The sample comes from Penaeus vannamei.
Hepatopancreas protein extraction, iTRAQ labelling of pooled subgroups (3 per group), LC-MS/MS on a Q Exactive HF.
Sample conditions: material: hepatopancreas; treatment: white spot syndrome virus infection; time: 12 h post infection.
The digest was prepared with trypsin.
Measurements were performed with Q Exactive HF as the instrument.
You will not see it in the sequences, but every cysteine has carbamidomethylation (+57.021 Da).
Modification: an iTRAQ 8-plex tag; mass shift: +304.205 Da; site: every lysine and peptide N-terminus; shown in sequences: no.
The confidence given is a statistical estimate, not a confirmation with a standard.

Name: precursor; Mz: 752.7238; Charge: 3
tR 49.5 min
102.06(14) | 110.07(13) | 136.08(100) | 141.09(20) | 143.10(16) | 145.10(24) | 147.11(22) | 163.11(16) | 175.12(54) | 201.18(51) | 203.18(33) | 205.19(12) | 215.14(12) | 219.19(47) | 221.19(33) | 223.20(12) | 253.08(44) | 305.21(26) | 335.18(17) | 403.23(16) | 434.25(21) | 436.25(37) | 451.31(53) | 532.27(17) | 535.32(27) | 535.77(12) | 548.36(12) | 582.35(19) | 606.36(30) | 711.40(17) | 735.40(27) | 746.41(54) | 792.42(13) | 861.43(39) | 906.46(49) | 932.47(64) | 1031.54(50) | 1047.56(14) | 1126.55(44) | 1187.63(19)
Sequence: MVAEGNYGVVADTLEIDR
Conf.: very strong
Close rivals: none close
Molecular formula: C90[13C]7H158N25[15N]O33S
Calculated mass: 2255.1411 Da
Precursor mass error: +3.8 ppm
Backbone bonds with an ion: 15 of 17
Protein's organism: Penaeus vannamei
Measured neutral mass: 2255.150 Da
Interpreted peaks:
- immonium E, 102.06
- immonium Y, 136.08
- y1, 175.12
- int(TL), 215.14
- y3, 403.23
- b1, 436.25
- y4, 532.27
- b2, 535.32
- b3, 606.36
- b4, 735.40
- y6, 746.41
- b5, 792.42
- y7, 861.43
- b6, 906.46
- y8, 932.47
- y9, 1031.54
- b8, 1126.55
- y11, 1187.63